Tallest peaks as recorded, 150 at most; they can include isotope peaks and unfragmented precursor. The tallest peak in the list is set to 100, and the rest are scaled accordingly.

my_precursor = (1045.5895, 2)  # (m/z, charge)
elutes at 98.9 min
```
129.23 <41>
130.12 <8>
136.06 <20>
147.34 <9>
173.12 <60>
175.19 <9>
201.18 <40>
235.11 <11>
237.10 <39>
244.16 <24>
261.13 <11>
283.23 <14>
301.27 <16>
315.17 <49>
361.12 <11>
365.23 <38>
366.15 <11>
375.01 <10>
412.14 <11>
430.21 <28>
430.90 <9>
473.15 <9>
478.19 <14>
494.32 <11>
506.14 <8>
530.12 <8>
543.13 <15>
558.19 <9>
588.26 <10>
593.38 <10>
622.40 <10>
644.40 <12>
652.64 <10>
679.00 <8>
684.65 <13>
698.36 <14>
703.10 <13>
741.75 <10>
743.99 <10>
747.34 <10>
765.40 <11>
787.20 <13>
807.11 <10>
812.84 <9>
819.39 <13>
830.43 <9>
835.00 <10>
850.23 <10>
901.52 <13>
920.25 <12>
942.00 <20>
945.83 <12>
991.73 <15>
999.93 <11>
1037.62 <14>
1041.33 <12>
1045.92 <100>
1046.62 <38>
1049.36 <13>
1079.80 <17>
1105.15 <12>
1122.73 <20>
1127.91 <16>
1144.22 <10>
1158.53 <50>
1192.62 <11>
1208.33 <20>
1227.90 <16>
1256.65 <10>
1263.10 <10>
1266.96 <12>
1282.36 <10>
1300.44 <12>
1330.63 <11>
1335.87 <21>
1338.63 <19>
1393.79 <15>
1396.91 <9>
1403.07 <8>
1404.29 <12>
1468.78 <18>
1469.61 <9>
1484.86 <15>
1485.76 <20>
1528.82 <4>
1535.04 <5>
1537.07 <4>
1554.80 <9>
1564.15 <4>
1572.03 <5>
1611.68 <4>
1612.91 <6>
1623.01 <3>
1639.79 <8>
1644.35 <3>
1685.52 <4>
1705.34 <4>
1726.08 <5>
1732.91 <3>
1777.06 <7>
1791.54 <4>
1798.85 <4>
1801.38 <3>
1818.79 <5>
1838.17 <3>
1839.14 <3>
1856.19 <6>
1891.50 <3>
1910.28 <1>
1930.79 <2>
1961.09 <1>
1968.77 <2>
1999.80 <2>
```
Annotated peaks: 315.17 = y(3) +PAK, 430.21 = y(4) +D, 1256.65 = y(11), 1484.86 = y(13) +DL, 1612.91 = y(14) +K, 807.11 = y(14)++, 1726.08 = y(15) +I, 237.10 = b(2) +VH, 365.23 = b(3) +Q, 478.19 = b(4) +I, 129.23 = y(1)-H2O, 412.14 = y(4)-H2O, 588.26 = b(5)-H2O, 366.15 = b(3) isotope
Best hit: VHQIKDLLDQILMLDPAK
P(correct): 50%
Lower-ranked matches: VHQLKDLLDQILMLDPAK [50%]
The I/L forms fit the peaks equally well.
Neutral mass: 2089.164 Da

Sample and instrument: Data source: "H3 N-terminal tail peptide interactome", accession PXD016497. The sample was prepared from Xenopus laevis. Conditions of this sample: material: egg extract; extract: biotinylated H3.3 N-terminal tail peptide pull-down, streptavidin beads. The protein sample was treated with trypsin for digestion. The peptide ions were fragmented by HCD; the mass spectrometer was Orbitrap Fusion. Expect fragment mass errors of up to 0.5 m/z.